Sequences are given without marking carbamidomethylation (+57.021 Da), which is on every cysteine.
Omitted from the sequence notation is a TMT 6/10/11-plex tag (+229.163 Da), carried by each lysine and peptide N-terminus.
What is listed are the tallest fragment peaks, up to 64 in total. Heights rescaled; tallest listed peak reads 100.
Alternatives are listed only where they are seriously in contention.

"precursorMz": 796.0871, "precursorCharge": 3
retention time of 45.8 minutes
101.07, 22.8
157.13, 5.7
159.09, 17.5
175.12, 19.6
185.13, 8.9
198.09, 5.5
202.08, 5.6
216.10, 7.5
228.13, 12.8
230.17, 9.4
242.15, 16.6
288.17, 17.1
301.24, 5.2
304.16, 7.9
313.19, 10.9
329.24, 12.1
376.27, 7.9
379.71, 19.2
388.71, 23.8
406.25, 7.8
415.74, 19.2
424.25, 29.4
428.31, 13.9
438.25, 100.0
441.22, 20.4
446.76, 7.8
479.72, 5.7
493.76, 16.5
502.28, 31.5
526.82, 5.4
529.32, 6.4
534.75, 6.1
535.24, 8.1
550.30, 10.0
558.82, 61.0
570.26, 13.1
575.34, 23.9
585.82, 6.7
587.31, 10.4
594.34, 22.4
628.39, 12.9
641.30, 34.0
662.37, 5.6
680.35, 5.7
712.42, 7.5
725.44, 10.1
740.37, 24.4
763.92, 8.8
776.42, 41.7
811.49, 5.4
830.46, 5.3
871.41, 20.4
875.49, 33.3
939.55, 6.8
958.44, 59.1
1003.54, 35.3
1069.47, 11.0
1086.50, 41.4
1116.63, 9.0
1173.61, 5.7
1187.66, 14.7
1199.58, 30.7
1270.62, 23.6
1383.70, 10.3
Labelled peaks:
175.12,y1
304.16,y2
441.22,y3
570.26,y4
641.30,y5
740.37,y6
871.41,y7
958.44,y8
479.72,y8²⁺
1086.50,y9
1199.58,y10
1270.62,y11
1383.70,y12
329.24,b1
428.31,b2
575.34,b3
662.37,b4
776.42,b5
875.49,b6
1003.54,b7
1116.63,b8
1187.66,b9
1069.47,y9-NH3
534.75,y9-H2O²⁺
535.24,y9-NH3²⁺
712.42,b5-CH4SO
811.49,b6-CH4SO
939.55,b7-CH4SO
301.24,a1
157.13,internal LA-CO
185.13,internal LA
198.09,internal QS-H2O
202.08,internal SN
216.10,internal QS
228.13,internal VQ
242.15,internal QL
313.19,internal QLA
101.07,immonium Q
230.17,cleaved tag
ID: VVM[Oxidation]SNVQLALQSMVAEHER (prob. 99%)
Modifications: oxidation on M3
Molecular formula: C98[13C]4H173N28[15N]O32S2
Explained intensity: 58%
Cleavages seen: 18 of 18
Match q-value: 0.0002
Species: Oceanidesulfovibrio marinus
Observed mass: 2385.239 Da
Stretches of unproven order: none

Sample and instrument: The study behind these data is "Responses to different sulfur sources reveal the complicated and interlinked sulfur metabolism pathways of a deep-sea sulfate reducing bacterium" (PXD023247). Species sampled: Oceanidesulfovibrio marinus. Conditions of this sample: run type: fraction series; strain: CS1; material: cells. Digestion enzyme: trypsin. Instrument and fragmentation method: Q Exactive Plus, HCD.